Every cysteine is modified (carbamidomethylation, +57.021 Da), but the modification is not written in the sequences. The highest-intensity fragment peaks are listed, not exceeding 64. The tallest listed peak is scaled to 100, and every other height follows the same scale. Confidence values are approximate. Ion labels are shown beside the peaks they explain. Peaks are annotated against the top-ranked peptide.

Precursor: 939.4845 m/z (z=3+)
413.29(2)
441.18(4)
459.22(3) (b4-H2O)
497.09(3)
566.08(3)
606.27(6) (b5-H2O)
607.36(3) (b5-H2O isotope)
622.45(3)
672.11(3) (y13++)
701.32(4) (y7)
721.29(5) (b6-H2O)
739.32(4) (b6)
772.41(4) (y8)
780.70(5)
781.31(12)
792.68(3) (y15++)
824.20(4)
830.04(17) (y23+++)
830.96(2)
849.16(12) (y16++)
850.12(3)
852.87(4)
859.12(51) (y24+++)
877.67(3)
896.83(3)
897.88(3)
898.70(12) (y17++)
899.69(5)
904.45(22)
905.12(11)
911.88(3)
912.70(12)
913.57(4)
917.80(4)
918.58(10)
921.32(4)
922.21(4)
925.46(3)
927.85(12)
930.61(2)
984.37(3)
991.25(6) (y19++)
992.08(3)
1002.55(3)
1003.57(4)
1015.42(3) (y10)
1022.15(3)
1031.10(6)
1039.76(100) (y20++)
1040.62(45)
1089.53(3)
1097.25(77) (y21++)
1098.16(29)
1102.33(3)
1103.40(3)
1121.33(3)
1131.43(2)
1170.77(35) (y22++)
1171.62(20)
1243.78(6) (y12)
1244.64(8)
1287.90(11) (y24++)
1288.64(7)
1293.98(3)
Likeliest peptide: ELSFM(ox)DPGQVLQLVIDKDAPSAVEAK
Reliability: 0.99
Also possible: -
Modified residues: oxidation on M5; Elemental formula: C124H202N30O42S; Calculated monoisotopic mass: 2815.4314 Da; Share of listed intensity explained: 55%; Neutral mass: 2815.432 Da

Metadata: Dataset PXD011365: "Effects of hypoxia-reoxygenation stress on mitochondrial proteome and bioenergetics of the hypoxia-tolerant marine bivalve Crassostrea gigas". The sample is from Magallana gigas. Sample details: material: gill mitochondria; extract: phosphoprotein-enriched mitochondrial proteins. Protease used: trypsin. MS2 resolution: low (0.5 m/z tolerance).